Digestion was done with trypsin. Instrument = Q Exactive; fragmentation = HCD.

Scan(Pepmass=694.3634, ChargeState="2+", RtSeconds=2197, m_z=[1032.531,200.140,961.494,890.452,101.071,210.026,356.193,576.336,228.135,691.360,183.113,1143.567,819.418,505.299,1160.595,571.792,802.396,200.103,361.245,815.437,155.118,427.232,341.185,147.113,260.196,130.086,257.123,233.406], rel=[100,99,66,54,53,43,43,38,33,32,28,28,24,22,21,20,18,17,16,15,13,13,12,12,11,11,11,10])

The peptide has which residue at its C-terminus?
K, lysine.

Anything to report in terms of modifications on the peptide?
No.

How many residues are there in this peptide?
Residue count: 14.

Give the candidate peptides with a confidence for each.
NLQAAAQDAGSTIK
Assignment confidence: 99%

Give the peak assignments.
y1+ at 147.113; y2+ at 260.196; y3+ at 361.245; y5+ at 505.299; y6+ at 576.336; y7+ at 691.360; y8+ at 819.418; y9+ at 890.452; y10+ at 961.494; y11+ at 1032.531; y12+ at 1160.595; b2+ at 228.135; b3+ at 356.193; b4+ at 427.232; y1-NH3+ at 130.086; y8-NH3+ at 802.396; y12-NH3+ at 1143.567; y12-H2O++ at 571.792; a2+ at 200.140; internal QA at 200.103; immonium Q at 101.071

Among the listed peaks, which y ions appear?
y1, y2, y3, y5, y6, y7, y8, y9, y10, y11 and y12.

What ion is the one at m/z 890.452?
m/z 890.452, ion y9+, the last 9 residues (AQDAGSTIK), charge 1+.